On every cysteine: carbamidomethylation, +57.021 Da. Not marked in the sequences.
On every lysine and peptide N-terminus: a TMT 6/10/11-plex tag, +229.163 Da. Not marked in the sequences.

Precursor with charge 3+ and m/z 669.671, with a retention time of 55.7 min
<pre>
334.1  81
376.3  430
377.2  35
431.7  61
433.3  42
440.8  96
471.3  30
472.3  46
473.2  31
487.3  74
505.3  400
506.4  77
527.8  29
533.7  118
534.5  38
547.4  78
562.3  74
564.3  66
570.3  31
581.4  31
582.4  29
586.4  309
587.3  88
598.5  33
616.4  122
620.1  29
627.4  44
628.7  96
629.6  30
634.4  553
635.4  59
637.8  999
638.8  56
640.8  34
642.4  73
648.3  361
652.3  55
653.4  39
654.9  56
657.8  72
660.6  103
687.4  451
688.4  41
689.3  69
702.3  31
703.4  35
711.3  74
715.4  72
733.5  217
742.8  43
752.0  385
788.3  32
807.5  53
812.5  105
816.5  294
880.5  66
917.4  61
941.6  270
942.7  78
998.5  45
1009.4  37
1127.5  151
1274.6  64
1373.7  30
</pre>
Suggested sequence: ELNPEEGEM[Oxidation]VEEK (confidence 99%)
Elemental formula: C79[13C]8H141N17[15N]2O32S
Share of listed intensity explained: 72%
Backbone bonds with an ion: 10 of 12
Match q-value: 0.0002
Source protein: Microtubule-actin cross-linking factor 1, isoforms 6/7 (MACF1, O94854)
Residues: 1976-1988
Precursor neutral mass: 2005.991 Da
Peak identities: 376.3 -> y1+ | 377.2 -> y1+ 13C | 440.8 -> y5++ | 471.3 -> b6++ | 472.3 -> b2+ | 487.3 -> y2-H2O+ | 505.3 -> y2+ | 506.4 -> y2+ 13C | 533.7 -> y7++ | 564.3 -> b8++ | 586.4 -> b3+ | 587.3 -> b3+ 13C | 598.5 -> y8++ | 616.4 -> y3-H2O+ | 628.7 -> b9-H2O++ | 634.4 -> y3+ | 635.4 -> y3+ 13C | 637.8 -> b9++ | 687.4 -> b10++ | 711.3 -> y10++ | 715.4 -> y4-H2O+ | 733.5 -> y4+ | 752.0 -> b11++ | 812.5 -> b5+ | 880.5 -> y5+ | 941.6 -> b6+ | 942.7 -> b6+ 13C | 998.5 -> b7+ | 1127.5 -> b8+ | 1274.6 -> b9+ | 1373.7 -> b10+

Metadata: The sample under study is from Homo sapiens. Experimental condition: fraction: 2. Digestion of the proteins employed trypsin. Precursors were fragmented using CID; instrument: Orbitrap Fusion Lumos. Fragment masses are of low resolution, good to about 0.5 m/z.